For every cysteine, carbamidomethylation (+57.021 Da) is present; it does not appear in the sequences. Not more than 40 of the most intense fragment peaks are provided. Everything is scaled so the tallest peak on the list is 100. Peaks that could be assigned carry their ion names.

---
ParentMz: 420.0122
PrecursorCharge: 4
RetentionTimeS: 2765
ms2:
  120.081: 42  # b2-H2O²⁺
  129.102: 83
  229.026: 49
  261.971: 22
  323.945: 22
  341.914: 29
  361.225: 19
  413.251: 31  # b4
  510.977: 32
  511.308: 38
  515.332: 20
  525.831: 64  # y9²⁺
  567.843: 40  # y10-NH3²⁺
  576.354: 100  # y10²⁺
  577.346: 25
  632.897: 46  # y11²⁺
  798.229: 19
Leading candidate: KQGVLTHGRVRLLLS [60%]
Precursor neutral mass: 1676.020 Da

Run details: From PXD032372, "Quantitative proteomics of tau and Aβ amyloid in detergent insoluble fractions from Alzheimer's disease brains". Sample: Homo sapiens. The proteins were cleaved with Lys-N. Instrument: Orbitrap Eclipse; fragmentation: HCD.